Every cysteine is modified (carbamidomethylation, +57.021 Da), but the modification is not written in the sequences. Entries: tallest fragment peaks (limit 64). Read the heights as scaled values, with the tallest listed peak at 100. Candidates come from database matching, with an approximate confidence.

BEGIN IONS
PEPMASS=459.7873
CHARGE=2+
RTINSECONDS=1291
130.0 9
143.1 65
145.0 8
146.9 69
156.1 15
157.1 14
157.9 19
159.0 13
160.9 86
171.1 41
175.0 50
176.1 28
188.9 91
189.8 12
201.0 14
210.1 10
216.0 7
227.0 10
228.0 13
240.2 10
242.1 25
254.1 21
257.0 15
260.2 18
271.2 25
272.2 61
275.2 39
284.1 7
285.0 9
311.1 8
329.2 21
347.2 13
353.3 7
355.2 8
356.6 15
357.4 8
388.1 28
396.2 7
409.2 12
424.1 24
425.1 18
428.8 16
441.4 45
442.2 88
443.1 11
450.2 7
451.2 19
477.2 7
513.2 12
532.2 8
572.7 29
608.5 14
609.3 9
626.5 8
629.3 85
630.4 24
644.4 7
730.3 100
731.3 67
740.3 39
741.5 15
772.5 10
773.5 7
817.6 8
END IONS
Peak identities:
| m/z | ion |
|---|---|
| 146.9 | y1 |
| 275.2 | y2 |
| 388.1 | y3 |
| 629.3 | y6 |
| 730.3 | y7 |
| 817.6 | y8 |
| 409.2 | y8++ |
| 188.9 | b2 |
| 347.2 | b4 |
| 644.4 | b7 |
| 772.5 | b8 |
| 130.0 | y1-NH3 |
| 257.0 | y2-H2O |
| 171.1 | b2-H2O |
| 513.2 | b6-H2O |
| 160.9 | a2 |
| 630.4 | y6 M+1 |
| 773.5 | b8 M+1 |
Likeliest peptide: TSTGLALKK - 99%
Molecular formula: C40H75N11O13
Calculated mass: 917.5546 Da
Precursor mass error: +5.9 ppm
Share of listed intensity explained: 41%
Source protein: PTS system fructose-specific EIIB'BC component (fruA, P20966)
Species: Escherichia coli
Precursor neutral mass: 917.560 Da
Order taken from the database: L5-A6

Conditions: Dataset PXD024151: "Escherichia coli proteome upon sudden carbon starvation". Taxonomy: Escherichia coli. Conditions of this sample: material: cells. Digestion protease: trypsin. Mass spectrometer: LTQ Orbitrap Elite. Fragmentation method: CID. Fragments were measured at unit resolution, so match them within 0.5 m/z.